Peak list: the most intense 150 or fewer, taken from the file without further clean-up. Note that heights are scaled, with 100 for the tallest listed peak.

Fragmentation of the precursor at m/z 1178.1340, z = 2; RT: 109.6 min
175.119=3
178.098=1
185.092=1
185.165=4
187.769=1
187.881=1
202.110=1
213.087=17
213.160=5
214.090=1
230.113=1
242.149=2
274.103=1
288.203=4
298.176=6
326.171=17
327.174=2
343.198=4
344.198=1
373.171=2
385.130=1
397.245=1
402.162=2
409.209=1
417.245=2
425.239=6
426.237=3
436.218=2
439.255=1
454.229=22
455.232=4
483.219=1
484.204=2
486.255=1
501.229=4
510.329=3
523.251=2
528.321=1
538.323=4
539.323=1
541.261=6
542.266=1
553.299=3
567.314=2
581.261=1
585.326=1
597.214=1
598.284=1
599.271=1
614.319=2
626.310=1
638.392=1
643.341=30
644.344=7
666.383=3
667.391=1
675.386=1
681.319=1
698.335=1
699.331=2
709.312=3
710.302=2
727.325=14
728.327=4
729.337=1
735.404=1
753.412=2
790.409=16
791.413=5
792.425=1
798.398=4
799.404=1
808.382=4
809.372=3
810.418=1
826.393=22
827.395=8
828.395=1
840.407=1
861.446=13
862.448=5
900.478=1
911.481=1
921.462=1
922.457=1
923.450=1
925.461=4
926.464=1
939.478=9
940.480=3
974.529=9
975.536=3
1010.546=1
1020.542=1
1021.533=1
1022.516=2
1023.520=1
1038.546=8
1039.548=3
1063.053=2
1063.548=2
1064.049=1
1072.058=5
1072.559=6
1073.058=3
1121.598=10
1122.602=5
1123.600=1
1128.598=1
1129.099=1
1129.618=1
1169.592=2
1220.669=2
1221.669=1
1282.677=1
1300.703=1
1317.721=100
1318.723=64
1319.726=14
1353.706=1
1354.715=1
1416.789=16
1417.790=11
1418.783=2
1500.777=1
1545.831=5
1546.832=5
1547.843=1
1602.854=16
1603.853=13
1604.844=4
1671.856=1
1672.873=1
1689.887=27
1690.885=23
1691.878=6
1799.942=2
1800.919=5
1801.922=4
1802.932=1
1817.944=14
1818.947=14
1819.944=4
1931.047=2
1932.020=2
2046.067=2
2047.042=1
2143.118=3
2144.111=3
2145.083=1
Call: VLPDIQSGEVPVFLAFPEELR - almost certain, 99%
Explained intensity: 82% | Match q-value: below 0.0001 | Organism: Paracoccus denitrificans | Order not shown by the fragments: P17-E18
Labelled peaks:
m/z 175.119: y1+
m/z 288.203: y2+
m/z 417.245: y3+
m/z 643.341: y5+
m/z 790.409: y6+
m/z 861.446: y7+
m/z 974.529: y8+
m/z 1121.598: y9+
m/z 1220.669: y10+
m/z 1317.721: y11+
m/z 1416.789: y12+
m/z 1545.831: y13+
m/z 1602.854: y14+
m/z 1689.887: y15+
m/z 1817.944: y16+
m/z 2046.067: y18+
m/z 2143.118: y19+
m/z 1072.058: y19++
m/z 1128.598: y20++
m/z 213.160: b2+
m/z 425.239: b4+
m/z 538.323: b5+
m/z 666.383: b6+
m/z 753.412: b7+
m/z 939.478: b9+
m/z 1038.546: b10+
m/z 626.310: y5-NH3+
m/z 1300.703: y11-NH3+
m/z 1799.942: y16-H2O+
m/z 1800.919: y16-NH3+
m/z 1063.053: y19-H2O++
m/z 735.404: b7-H2O+
m/z 921.462: b9-H2O+
m/z 1020.542: b10-H2O+
m/z 185.165: a2+
m/z 397.245: a4+
m/z 510.329: a5+
m/z 911.481: a9+
m/z 1010.546: a10+
m/z 185.092: int. PD-CO
m/z 213.087: int. PD
m/z 242.149: int. IQ
m/z 274.103: int. SGE
m/z 326.171: int. LPD
m/z 344.198: int. PVF
m/z 373.171: int. SGEV
m/z 402.162: int. QSGE
m/z 439.255: int. LPDI
m/z 454.229: int. PDIQ
m/z 528.321: int. PVFLA
m/z 541.261: int. PDIQS
m/z 598.284: int. PDIQSG
m/z 675.386: int. PVFLAF
m/z 214.090: int. PD M+1
m/z 327.174: int. LPD M+1
m/z 455.232: int. PDIQ M+1
m/z 539.323: b5+ M+1
m/z 542.266: int. PDIQS M+1
m/z 644.344: y5+ M+1
m/z 667.391: b6+ M+1
m/z 791.413: y6+ M+1
m/z 862.448: y7+ M+1
m/z 940.480: b9+ M+1
m/z 975.536: y8+ M+1
m/z 1039.548: b10+ M+1
m/z 1063.548: y19-H2O++ M+1
m/z 1064.049: y19-H2O++ M+2
m/z 1072.559: y19++ M+1
m/z 1073.058: y19++ M+2
m/z 1122.602: y9+ M+1
m/z 1123.600: y9+ M+2
m/z 1129.099: y20++ M+1
m/z 1221.669: y10+ M+1
m/z 1318.723: y11+ M+1
m/z 1319.726: y11+ M+2
m/z 1417.790: y12+ M+1
m/z 1418.783: y12+ M+2
m/z 1546.832: y13+ M+1
m/z 1547.843: y13+ M+2
m/z 1603.853: y14+ M+1
m/z 1604.844: y14+ M+2
m/z 1690.885: y15+ M+1
m/z 1691.878: y15+ M+2
m/z 1801.922: y16-NH3+ M+1
m/z 1802.932: y16-NH3+ M+2
m/z 1818.947: y16+ M+1
m/z 1819.944: y16+ M+2
m/z 2144.111: y19+ M+1

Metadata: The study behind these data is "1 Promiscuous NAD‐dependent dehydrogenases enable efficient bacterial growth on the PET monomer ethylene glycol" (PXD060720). Sample organism: Paracoccus denitrificans SD1. Digestion: trypsin. Mass spectrometer Orbitrap Exploris 480, fragmentation HCD.